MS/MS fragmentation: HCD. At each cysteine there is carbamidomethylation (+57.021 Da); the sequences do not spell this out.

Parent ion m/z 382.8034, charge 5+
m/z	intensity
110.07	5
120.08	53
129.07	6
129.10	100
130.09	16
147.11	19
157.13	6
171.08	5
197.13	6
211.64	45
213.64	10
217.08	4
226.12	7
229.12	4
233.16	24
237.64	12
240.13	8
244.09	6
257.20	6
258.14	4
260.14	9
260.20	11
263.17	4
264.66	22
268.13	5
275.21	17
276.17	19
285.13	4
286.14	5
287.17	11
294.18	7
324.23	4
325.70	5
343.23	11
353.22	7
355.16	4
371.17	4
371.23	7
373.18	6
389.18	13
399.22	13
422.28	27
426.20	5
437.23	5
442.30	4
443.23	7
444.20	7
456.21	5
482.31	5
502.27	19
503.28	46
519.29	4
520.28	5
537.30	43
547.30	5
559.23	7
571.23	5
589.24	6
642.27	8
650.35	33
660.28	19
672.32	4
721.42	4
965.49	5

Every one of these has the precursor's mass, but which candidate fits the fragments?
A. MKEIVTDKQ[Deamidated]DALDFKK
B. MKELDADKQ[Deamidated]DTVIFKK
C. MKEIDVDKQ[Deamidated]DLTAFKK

Answer: A
Ion types: b and y; matched: 13 for A, 8 for B and 7 for C.

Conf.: secure
What each peak is: 147.11: y1, 275.21: y2, 422.28: y3, 211.64: y3++, 537.30: y4, 325.70: y5++, 721.42: y6, 965.49: y8, 547.30: y9++, 437.23: y11+++, 260.14: b2, 389.18: b3, 502.27: b4, 129.10: y1-H2O, 130.09: y1-NH3, 257.20: y2-H2O, 519.29: y4-H2O, 371.17: b3-H2O, 353.22: int. KEI-H2O, 371.23: int. KEI, 120.08: F immonium